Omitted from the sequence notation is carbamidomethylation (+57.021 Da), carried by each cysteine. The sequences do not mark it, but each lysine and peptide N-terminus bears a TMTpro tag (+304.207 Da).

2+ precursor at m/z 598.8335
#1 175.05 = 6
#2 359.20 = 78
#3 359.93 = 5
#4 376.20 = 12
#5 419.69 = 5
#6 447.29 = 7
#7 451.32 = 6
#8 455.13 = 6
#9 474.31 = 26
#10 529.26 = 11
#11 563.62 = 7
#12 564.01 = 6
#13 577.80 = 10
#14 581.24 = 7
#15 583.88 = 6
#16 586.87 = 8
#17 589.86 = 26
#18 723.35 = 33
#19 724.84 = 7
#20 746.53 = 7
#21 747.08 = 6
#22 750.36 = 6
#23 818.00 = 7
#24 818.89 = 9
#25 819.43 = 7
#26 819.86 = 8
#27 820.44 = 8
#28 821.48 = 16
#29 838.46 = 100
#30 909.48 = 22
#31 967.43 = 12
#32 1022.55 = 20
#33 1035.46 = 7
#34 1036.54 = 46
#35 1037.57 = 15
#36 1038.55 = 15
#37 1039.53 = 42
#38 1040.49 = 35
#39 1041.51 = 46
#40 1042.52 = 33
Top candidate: AAFEDALR - very strong
Modified residues: only the fixed ones
Explained intensity: 49%
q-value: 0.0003
Residues the ladder does not order: F3-E4
Annotation: 175.05 = y1, 359.20 = y3, 474.31 = y4, 750.36 = y6, 821.48 = y7, 376.20 = b1, 447.29 = b2, 723.35 = b4, 838.46 = b5, 909.48 = b6, 1022.55 = b7, 820.44 = b5-H2O, 589.86 = parent-H2O^2

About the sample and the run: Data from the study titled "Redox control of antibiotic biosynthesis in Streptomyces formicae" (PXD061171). Species of origin: Streptomyces formicae. Protease for the digest: trypsin. Instrument used: Orbitrap Eclipse. Fragmentation used: CID. Fragment m/z values are accurate only to about 0.5.